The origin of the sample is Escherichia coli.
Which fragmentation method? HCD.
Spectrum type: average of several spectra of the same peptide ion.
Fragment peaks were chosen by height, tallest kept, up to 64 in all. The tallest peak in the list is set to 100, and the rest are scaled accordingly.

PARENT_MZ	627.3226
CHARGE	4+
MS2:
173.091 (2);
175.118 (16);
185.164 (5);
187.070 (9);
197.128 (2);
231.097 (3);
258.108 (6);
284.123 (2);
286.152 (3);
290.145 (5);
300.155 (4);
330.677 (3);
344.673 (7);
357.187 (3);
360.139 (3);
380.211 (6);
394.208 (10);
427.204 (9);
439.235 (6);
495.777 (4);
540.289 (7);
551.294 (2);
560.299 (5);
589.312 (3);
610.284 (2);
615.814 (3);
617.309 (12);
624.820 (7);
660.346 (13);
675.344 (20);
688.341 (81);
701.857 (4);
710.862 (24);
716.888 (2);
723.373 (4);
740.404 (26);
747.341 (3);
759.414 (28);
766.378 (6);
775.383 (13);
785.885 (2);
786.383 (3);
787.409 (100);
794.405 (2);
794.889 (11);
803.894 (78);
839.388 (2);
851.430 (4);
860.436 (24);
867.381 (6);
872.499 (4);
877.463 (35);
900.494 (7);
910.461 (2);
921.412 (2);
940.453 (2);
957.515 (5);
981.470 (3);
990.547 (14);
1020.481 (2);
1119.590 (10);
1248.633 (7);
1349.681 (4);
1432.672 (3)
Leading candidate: ERAPYAVIGEATEELHLSLHDR
Posterior probability: 0.98
Formula: C109H172N32O36
Monoisotopic mass: 2505.2612 Da
Backbone bonds with an ion: 18 of 21
Matched peaks: 175.118 y1, 290.145 y2, 427.204 y3, 540.289 y4, 740.404 y6, 877.463 y7, 439.235 y7^2, 990.547 y8, 495.777 y8^2, 1119.590 y9, 560.299 y9^2, 1248.633 y10, 624.820 y10^2, 1349.681 y11, 675.344 y11^2, 710.862 y12^2, 775.383 y13^2, 803.894 y14^2, 860.436 y15^2, 286.152 b2, 357.187 b3, 617.309 b5, 688.341 b6, 344.673 b6^2, 787.409 b7, 394.208 b7^2, 900.494 b8, 957.515 b9, 723.373 y6-NH3, 551.294 y9-H2O^2, 615.814 y10-H2O^2, 701.857 y12-H2O^2, 766.378 y13-H2O^2, 794.889 y14-H2O^2, 851.430 y15-H2O^2, 589.312 a5, 660.346 a6, 759.414 a7, 872.499 a8, 173.091 internal AT, 187.070 internal GE, 231.097 internal TE, 258.108 internal GEA, 300.155 internal IGE, 360.139 internal TEE